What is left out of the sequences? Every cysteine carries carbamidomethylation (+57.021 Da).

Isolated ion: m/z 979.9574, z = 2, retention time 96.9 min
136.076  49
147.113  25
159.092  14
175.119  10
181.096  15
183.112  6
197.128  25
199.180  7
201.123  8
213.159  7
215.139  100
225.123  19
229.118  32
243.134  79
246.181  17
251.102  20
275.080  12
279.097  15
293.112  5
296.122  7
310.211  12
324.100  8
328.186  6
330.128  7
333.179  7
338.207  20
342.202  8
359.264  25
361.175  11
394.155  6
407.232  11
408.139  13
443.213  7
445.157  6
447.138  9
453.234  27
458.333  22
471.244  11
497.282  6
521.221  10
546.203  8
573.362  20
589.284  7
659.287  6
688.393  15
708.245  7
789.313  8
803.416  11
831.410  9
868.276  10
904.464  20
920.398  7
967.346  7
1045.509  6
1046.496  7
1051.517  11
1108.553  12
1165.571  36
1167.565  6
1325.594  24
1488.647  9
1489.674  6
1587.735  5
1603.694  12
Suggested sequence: ELIDYCGGFTDDDVLVK 0.99
Formula: C86H131N19O31S | Calculated monoisotopic mass: 1957.8979 Da | Mass error: +1.2 ppm | Observed mass: 1957.900 Da
Ions assigned: imm(Y) = 136.08, y(1) = 147.11, internal ID-28 = 201.12, internal VL = 213.16, a(2) = 215.14, b(2)-18 = 225.12, internal ID = 229.12, b(2) = 243.13, y(2) = 246.18, internal DY-28 = 251.10, internal CGG = 275.08, internal DY = 279.10, internal YC = 324.10, internal DVL = 328.19, internal DDV = 330.13, b(3)-18 = 338.21, internal LID = 342.20, y(3) = 359.26, internal DDVL = 443.21, internal DDDV = 445.16, internal TDDD = 447.14, b(4)-18 = 453.23, y(4) = 458.33, b(4) = 471.24, y(5) = 573.36, y(6) = 688.39, y(7) = 803.42, y(8) = 904.46, y(9) = 1051.52, y(10) = 1108.55, y(11) = 1165.57, y(12) = 1325.59, y(13) = 1488.65, y(14) = 1603.69

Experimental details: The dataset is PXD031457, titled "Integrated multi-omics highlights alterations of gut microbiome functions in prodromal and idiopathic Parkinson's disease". Proteins were subjected to digestion with trypsin. Recorded on Q Exactive HF.